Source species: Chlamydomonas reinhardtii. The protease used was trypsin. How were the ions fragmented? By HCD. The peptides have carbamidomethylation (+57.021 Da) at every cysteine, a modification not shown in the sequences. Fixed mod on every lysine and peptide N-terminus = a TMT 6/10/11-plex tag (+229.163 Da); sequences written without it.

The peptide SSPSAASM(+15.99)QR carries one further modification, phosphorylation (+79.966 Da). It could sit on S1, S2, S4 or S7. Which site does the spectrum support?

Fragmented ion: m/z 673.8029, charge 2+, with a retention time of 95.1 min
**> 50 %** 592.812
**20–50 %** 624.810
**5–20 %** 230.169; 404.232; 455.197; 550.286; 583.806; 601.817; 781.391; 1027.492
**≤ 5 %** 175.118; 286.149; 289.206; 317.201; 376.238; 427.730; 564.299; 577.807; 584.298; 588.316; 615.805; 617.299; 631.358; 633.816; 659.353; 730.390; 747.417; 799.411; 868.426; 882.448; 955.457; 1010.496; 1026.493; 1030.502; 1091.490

The observation of b4+ at 588.316, b5+ at 659.353 and b6+ at 730.390 is consistent with S7 and inconsistent with S4. Evidence: b2+ at 404.232, b5+ at 659.353 and b6+ at 730.390. Fits S7. Does not fit S2. Judged by b1+ at 317.201, b2+ at 404.232 and b5+ at 659.353, the fit is to S7 and not to S1. Result: site S7, SSPSAAS(+79.97)M(+15.99)QR.

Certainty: 99%
Annotation:
y1+: 175.118
b1+: 317.201
b2+: 404.232
b4+: 588.316
b5+: 659.353
b6+: 730.390
y2-NH3+: 286.149
b7-H3PO4+: 799.411
a1+: 289.206
a2+: 376.238
a5+: 631.358
prec-H3PO4++: 624.810
tag ion: 230.169